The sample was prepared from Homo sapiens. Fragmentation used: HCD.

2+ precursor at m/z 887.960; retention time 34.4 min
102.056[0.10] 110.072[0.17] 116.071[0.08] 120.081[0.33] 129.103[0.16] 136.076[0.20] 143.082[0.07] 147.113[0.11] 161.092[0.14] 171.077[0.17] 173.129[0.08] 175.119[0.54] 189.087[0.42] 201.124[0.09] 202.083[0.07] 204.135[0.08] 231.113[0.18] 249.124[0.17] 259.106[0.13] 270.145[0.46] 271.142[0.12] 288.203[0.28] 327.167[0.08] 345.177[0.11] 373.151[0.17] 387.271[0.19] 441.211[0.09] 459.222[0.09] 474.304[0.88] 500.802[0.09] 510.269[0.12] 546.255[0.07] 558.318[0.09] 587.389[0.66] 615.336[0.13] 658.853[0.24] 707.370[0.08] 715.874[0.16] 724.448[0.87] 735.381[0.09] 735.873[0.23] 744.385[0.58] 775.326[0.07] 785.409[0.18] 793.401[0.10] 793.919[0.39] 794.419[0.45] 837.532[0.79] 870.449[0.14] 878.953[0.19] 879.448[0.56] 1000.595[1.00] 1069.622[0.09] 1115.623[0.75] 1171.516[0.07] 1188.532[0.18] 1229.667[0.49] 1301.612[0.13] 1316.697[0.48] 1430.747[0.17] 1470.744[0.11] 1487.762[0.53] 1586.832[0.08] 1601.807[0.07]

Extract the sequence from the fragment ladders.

Precursor m/z 887.960, charge 2+, neutral mass 1773.905 Da.

y series, C-terminal residue first, counted from water plus a proton (19.018):
y1 175.119: +156.101 = R
y2 288.203: +113.084 = L/I
y3 387.271: +99.068 = V
y4 474.304: +87.033 = S
y5 587.389: +113.085 = L/I
y6 724.448: +137.059 = H
y7 837.532: +113.084 = L/I
y8 1000.595: +163.063 = Y
y9 1115.623: +115.028 = possibly D
y10 1229.667: +114.044 = N
y11 1316.697: +87.030 = S
y12 1430.747: +114.050 = N
y13 1487.762: +57.015 = G
y14 1586.832: +99.070 = V
Going from the last y ion to the whole peptide (MH+): 188.08 = a mass that would fit G + M, or S + T

We read the b series from the N-terminus, starting from a proton (1.007):
b2 189.087: +188.080 = a mass that would fit G + M, or S + T
b? 345.177: +156.090 = a mass that would fit R, or G + V
b? 459.222: +114.045 = N
b? 546.255: +87.033 = S
b? 775.326: +229.071 = a mass that would fit D + N
b? 1188.532: +413.206 = an unassigned stretch
b? 1301.612: +113.080 = L/I

The steps fix [188.080 Da]VGNSN[115.028 Da]YLHLSVLR, where a mass stands for residues that they leave open. L = Leu or Ile.

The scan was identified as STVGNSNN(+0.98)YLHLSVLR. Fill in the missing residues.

188.080 Da is ST, whose residues add up to 188.080.
115.028 Da is N(+0.98), whose residues add up to 115.027.
The whole peptide comes to 1773.901 Da, against 1773.905 measured.

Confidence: 99%
Fragment matches: y1 at 175.119 | y2 at 288.203 | y3 at 387.271 | y4 at 474.304 | y5 at 587.389 | y6 at 724.448 | y7 at 837.532 | y8 at 1000.595 | y8^2 at 500.802 | y9 at 1115.623 | y9^2 at 558.318 | y10 at 1229.667 | y10^2 at 615.336 | y11 at 1316.697 | y11^2 at 658.853 | y12 at 1430.747 | y12^2 at 715.874 | y13 at 1487.762 | y13^2 at 744.385 | y14 at 1586.832 | y14^2 at 793.919 | b2 at 189.087 | b4 at 345.177 | b5 at 459.222 | b6 at 546.255 | b8 at 775.326 | b11 at 1188.532 | b12 at 1301.612 | y13-NH3 at 1470.744 | y13-H2O^2 at 735.381 | y13-NH3^2 at 735.873 | y14-NH3^2 at 785.409 | b2-H2O at 171.077 | b3-H2O at 270.145 | b4-H2O at 327.167 | b5-H2O at 441.211 | a2 at 161.092 | parent-H2O^2 at 878.953 | parent-NH3^2 at 879.448 | internal TV-CO at 173.129 | internal TV at 201.124 | internal NS at 202.083 | internal GNS at 259.106 | internal VGN at 271.142 | imm H at 110.072 | imm Y at 136.076 | y14^2 M+1 at 794.419